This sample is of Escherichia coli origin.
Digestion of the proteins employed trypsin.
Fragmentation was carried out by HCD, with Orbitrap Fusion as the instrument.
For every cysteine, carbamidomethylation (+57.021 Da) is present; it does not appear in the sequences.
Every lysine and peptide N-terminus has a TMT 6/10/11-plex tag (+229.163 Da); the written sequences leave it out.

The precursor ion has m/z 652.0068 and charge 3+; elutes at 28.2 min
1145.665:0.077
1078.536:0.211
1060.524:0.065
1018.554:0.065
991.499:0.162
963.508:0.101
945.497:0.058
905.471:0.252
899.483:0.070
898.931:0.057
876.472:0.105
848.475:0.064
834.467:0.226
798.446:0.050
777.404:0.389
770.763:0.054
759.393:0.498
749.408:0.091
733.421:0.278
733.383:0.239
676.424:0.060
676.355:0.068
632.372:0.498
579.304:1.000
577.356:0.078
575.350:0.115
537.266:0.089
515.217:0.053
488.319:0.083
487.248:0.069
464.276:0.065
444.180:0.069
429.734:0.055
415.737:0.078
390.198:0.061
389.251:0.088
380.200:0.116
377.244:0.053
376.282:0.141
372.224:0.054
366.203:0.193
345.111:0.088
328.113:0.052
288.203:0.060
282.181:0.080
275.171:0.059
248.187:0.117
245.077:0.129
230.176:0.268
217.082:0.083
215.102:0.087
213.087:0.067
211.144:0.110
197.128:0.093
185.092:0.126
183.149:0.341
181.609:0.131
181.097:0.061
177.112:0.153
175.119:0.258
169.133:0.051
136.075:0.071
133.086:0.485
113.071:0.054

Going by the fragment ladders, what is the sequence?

From precursor m/z 652.0068 and charge 3+, the neutral mass comes to 1952.999 Da.

y-ion ladder, read starting at the C-terminus, from H2O plus a proton (19.018):
y1 175.119: +156.101 = R
y2 288.203: +113.084 = L/I
y3 389.251: +101.048 = T
y4 488.319: +99.068 = V
y5 575.350: +87.031 = S
y6 632.372: +57.022 = G
y7 733.421: +101.049 = T
y8 834.467: +101.046 = T
y9 963.508: +129.041 = E
y10 1078.536: +115.028 = D
Going from the last y ion to the whole peptide (MH+): 875.47 = a stretch that the mass alone does not identify

b series, read from the N-terminus, beginning at a proton (1.007):
b2 464.276: +463.269 = perhaps A + Y, or F + S, or H + P, after taking off the terminal +229.16 (order unknown)
b3 579.304: +115.028 = D
b4 676.355: +97.051 = P
b5 777.404: +101.049 = T
b6 876.472: +99.068 = V
b7 991.499: +115.027 = D

From these steps alone: [463.269]DPTVDETTGSVTLR. Leu and Ile weigh the same, so both are written L.

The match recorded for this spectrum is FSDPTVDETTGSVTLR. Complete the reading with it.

463.269 = [+229.1629]-FS (calculated 463.263)
Whole peptide: calculated 1952.989 Da, measured 1952.999.

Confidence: firm
Explained peaks:
y1 175.119
internal DP-CO 185.092
internal DP 213.087
internal VD 215.102
internal DE-CO 217.082
internal DE 245.077
y2 288.203
y3-NH3 372.224
y3 389.251
b2 464.276
y4 488.319
y5 575.350
b3 579.304
y6 632.372
b4 676.355
y7 733.421
a5 749.408
b5-H2O 759.393
b5 777.404
y8 834.467
a6 848.475
b6 876.472
y9-H2O 945.497
y9 963.508
b7 991.499
y10-H2O 1060.524
y10 1078.536